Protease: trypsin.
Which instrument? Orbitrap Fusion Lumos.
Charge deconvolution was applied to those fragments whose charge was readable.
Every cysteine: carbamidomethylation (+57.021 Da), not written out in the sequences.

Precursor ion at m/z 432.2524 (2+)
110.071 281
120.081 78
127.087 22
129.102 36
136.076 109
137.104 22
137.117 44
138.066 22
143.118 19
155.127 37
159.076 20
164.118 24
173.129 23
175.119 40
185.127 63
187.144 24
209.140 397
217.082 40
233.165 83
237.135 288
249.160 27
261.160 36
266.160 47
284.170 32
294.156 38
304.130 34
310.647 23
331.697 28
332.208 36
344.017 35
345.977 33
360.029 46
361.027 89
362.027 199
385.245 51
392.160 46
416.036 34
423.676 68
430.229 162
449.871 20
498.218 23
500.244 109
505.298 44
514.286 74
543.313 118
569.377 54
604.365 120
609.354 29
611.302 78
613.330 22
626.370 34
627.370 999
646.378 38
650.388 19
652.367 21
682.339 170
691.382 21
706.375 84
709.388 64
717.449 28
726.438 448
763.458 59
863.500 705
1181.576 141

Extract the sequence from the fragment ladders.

In neutral form, the 2+ precursor at m/z 432.2524 has a mass of 862.490 Da.

y ladder as read from the C-terminus, with water plus a proton (19.018) as the base:
y1 185.127: +166.109 = R(+10.01)
y3 385.245: +200.118 = a gap (could be L/I + S, or T + V, in either order)
y4 514.286: +129.041 = E
y5 627.370: +113.084 = L/I
y6 726.438: +99.068 = V
The gap from the last y ion to the whole peptide (MH+) is 137.06, which corresponds to H

Result: HVLE[gap 200.118]R[Label:13C(6)15N(4)], incomplete where a mass is shown. L is written for L/I.

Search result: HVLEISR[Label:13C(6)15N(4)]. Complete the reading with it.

Gap 200.118 -> IS (200.116)
Total: 862.490 Da calculated, 862.490 Da from the precursor.

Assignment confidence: confident
Labelled peaks: 185.127 y(1); 385.245 y(3); 514.286 y(4); 627.370 y(5); 726.438 y(6); 237.135 b(2); 609.354 y(5)-18; 332.208 b(3)-18; 209.140 a(2); 863.500 precursor; 110.071 H immonium